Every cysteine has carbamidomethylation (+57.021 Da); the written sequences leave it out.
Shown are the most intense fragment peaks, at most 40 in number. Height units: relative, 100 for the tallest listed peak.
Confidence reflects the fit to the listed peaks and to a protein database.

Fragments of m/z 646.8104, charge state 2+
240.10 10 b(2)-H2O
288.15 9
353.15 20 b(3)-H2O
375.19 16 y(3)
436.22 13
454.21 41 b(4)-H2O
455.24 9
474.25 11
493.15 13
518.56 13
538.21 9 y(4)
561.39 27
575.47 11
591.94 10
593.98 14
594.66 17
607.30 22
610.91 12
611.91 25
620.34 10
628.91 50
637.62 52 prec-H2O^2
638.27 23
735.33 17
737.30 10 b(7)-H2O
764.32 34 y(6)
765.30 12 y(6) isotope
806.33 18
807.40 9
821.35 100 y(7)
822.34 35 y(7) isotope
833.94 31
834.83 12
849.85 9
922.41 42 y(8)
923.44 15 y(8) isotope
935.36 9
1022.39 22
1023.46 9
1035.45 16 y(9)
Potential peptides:
* EQLTGPEYAER | 99%
Mods: none; Elemental formula: C55H85N15O21; Calculated mass: 1291.6044 Da; Precursor mass error: +1.4 ppm; Share of listed intensity explained: 49%; Bond coverage: 6 of 10; Measured neutral mass: 1291.606 Da

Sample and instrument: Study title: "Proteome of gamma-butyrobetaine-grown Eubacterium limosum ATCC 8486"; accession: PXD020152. The sample was taken from Eubacterium limosum. The sample: strain: ATCC 8486; genome: CP019962.1; material: cells; treatment: gamma-butyrobetaine as growth substrate; dose: 50 mM; medium: defined anaerobic low salt medium. Digestion protease: trypsin. Data acquired on Orbitrap Fusion. Fragment masses are of low resolution, good to about 0.5 m/z.